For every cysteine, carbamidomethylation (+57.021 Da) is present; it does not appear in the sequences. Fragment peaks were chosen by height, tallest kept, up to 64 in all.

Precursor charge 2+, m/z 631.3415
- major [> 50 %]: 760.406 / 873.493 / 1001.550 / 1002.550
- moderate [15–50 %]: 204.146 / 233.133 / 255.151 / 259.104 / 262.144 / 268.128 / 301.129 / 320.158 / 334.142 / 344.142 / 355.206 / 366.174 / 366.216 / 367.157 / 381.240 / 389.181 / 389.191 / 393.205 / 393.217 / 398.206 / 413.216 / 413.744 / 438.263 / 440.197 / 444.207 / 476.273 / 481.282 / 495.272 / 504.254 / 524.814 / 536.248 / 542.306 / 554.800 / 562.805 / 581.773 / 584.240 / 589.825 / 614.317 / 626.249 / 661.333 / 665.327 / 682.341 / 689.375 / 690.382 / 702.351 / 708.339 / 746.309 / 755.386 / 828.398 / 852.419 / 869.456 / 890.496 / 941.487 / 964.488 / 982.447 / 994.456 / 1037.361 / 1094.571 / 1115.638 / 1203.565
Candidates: {"M(+15.99)LQLATLYHR": "90%"}
PTMs: oxidation on M1
Formula: C56H92N16O15S
Calculated mass: 1260.6649 Da
Cleavages seen: 4 of 9
Protein: Nesprin-1 (Syne1, Q6ZWR6)
Protein positions: 4750-4759
Taxon: Mus musculus
Residues whose order the peaks leave open: M1-L2, T6-R10
Explained peaks: 873.493 -> y7, 760.406 -> y6, 1001.550 -> y8, 389.181 -> b3, 689.375 -> y5, 233.133 -> a2

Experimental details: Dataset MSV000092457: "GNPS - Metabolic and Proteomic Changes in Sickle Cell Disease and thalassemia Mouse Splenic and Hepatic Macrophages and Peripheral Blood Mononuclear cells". The sample analysed here came from Mus musculus. Sample conditions: material: spleen macrophages; health: beta-thalassemia; genotype: Hbbth3/+ (heterozygous beta1/beta2 globin deletion). Proteins were digested with trypsin. Data were collected on timsTOF Pro 2.